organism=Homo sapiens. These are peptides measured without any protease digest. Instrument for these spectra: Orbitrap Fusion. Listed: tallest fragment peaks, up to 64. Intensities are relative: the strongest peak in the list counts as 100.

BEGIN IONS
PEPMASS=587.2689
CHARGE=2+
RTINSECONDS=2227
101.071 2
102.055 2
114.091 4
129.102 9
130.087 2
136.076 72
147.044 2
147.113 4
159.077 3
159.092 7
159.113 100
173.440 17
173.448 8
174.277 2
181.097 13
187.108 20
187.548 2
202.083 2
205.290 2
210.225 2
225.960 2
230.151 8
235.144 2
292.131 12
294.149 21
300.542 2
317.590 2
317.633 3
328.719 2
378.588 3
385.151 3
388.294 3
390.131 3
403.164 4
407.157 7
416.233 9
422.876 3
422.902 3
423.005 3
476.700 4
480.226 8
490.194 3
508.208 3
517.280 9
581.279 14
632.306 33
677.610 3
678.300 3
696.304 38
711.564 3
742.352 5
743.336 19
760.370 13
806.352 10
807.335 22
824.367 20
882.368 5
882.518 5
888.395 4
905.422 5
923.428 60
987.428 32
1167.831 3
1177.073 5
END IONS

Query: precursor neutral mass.
Subtract 1.00728 from the m/z and multiply the result by 2: 1172.523 Da.

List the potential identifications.
SVYQDTWM(ox)K (high)

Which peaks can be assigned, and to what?
159.113 is a2; 136.076 is imm. Y; 923.428 is y7-CH4SO; 696.304 is y5; 632.306 is y5-CH4SO; 987.428 is y7; 807.335 is y6-NH3; 294.149 is y2; 824.367 is y6; 187.108 is b2; 581.279 is y4; 760.370 is y6-CH4SO; 292.131 is YQ internal; 806.352 is y6-H2O; 517.280 is y4-CH4SO; 129.102 is y1-H2O; 416.233 is y3-CH4SO; 230.151 is y2-CH4SO; 480.226 is y3; 159.092 is imm. W; 407.157 is YQD internal; 147.113 is y1; 403.164 is DTW internal; 678.300 is y5-H2O; 508.208 is YQDT internal; 385.151 is DTW-H2O internal; 130.087 is y1-NH3; 101.071 is imm. Q

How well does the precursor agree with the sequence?
Referenced to the computed m/z of 587.2659, the error is +5.1 ppm.

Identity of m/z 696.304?
It is y5 at m/z 696.304: the last 5 residues (DTWMK), charge 1+.

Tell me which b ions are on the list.
b2.